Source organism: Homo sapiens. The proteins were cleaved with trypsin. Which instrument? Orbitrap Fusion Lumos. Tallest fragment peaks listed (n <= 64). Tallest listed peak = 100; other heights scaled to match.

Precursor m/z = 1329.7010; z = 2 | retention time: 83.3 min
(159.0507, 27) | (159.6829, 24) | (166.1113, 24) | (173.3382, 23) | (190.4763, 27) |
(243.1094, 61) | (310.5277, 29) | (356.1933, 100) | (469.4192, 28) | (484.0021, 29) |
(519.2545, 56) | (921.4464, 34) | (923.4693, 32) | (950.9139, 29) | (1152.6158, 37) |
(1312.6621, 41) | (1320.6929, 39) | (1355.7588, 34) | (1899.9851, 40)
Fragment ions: 1355.7588: y11+ | 243.1094: b2+ | 356.1933: b3+ | 519.2545: b4+ | 1320.6929: parent-H2O++
Best candidate: NQIYIQLSEVDKTKEELTEHIK
Probability: 0.60
Not ruled out: something unlisted [0.40]
Neutral mass: 2657.387 Da